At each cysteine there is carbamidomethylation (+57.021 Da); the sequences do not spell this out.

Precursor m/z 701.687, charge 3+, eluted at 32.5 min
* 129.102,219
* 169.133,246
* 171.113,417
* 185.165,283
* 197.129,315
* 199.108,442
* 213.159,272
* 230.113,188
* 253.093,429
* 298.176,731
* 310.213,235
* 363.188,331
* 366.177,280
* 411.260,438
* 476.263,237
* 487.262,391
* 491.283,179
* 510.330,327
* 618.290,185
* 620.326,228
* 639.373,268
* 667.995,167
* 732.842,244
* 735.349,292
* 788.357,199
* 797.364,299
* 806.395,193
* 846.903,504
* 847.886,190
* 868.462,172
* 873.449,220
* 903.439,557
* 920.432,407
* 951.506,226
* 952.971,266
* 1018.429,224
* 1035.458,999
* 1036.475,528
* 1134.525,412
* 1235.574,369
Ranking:
1) TPVLVETQTVDNAN[Deamidated]EKSEK (99%)
Modified residues: deamidation on N14
Molecular formula: C88H147N23O36
Theoretical neutral mass: 2102.0379 Da
Backbone bonds with an ion: 14 of 18
Order taken from the database: T1-P2, T7-Q8, S17-K19
What each peak is: y9 1035.46; b3 298.18; y16++ 903.44; y15++ 846.90; b2 199.11; b4 411.26; a2 171.11; y10 1134.53; y8 920.43; y11 1235.57; y3 363.19; b5 510.33; int(PV) 197.13; y14++ 797.36; y6 735.35; int(VL-CO) 185.17; int(VL) 213.16; b6 639.37; y17++ 952.97; int(PV-CO) 169.13; y13++ 732.84; int(PVL) 310.21; y5 620.33; b9-H2O 951.51; y9-NH3 1018.43; y1-H2O 129.10; y14-H2O++ 788.36; y7 806.40; int(TQ) 230.11; y11++ 618.29; y4 491.28

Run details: The analysed material came from Homo sapiens. Peptides were generated by digestion with trypsin. The fragments were produced by HCD.